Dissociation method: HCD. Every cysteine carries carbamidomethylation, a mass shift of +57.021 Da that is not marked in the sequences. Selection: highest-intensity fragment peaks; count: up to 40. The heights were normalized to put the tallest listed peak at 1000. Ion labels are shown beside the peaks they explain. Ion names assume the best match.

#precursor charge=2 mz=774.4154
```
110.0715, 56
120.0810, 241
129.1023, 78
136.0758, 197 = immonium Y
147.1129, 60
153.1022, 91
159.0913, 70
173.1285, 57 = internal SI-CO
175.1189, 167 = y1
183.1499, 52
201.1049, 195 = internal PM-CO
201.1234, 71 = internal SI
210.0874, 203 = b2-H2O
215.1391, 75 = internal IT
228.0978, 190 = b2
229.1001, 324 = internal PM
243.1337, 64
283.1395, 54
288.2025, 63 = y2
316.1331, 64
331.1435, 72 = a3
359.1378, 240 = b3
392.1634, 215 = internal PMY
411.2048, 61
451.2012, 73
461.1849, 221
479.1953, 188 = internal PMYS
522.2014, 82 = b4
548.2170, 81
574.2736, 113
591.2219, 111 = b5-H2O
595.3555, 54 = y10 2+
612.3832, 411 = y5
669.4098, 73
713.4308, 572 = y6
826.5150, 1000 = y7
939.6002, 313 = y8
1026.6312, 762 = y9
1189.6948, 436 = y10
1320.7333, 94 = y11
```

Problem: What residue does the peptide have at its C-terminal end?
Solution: Arginine [R].

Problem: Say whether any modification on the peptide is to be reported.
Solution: Yes, this peptide has carbamylation on the N-terminus.

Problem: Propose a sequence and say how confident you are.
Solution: (carb)-SPMYSIITPNILR
Reliability: 99%
Next best: none close